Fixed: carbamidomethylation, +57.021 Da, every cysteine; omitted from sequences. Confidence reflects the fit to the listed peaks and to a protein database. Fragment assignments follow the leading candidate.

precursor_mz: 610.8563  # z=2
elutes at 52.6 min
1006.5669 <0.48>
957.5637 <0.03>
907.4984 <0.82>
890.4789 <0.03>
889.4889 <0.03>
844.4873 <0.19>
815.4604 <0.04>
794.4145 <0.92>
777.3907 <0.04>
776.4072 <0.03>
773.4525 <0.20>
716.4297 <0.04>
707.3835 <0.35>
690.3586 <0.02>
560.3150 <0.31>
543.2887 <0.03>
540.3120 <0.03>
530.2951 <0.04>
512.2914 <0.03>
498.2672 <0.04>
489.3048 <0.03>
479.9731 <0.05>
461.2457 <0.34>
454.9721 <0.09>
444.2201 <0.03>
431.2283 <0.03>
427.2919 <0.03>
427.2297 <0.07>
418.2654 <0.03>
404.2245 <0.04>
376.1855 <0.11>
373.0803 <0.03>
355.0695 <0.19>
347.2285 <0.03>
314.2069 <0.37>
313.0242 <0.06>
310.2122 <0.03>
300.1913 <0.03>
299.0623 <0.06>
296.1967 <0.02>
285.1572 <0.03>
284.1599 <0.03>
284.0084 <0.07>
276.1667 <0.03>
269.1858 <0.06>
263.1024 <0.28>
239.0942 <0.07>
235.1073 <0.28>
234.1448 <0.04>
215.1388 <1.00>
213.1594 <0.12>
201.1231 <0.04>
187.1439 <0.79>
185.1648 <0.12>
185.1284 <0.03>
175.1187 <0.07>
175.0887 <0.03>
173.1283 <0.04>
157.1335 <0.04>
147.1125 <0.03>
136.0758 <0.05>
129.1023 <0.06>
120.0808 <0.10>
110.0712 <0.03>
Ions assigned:
175.1187 y1
276.1667 y2
404.2245 y3
461.2457 y4
560.3150 y5
707.3835 y6
794.4145 y7
907.4984 y8
1006.5669 y9
215.1388 b2
314.2069 b3
427.2919 b4
444.2201 y4-NH3
543.2887 y5-NH3
690.3586 y6-NH3
776.4072 y7-H2O
777.3907 y7-NH3
889.4889 y8-H2O
890.4789 y8-NH3
296.1967 b3-H2O
187.1439 a2
173.1283 int(LS-CO)
185.1648 int(LV-CO)
201.1231 int(LS)
213.1594 int(LV)
235.1073 int(SF)
285.1572 int(VGQ)
300.1913 int(VLS)
120.0808 imm(F)
Interpretation: TLVLSFVGQTR - high, 90%
Calculated monoisotopic mass: 1219.6925 Da
Explained intensity: 74%
Species: Homo sapiens

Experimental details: Taxon: Homo sapiens. The fragmentation method was HCD.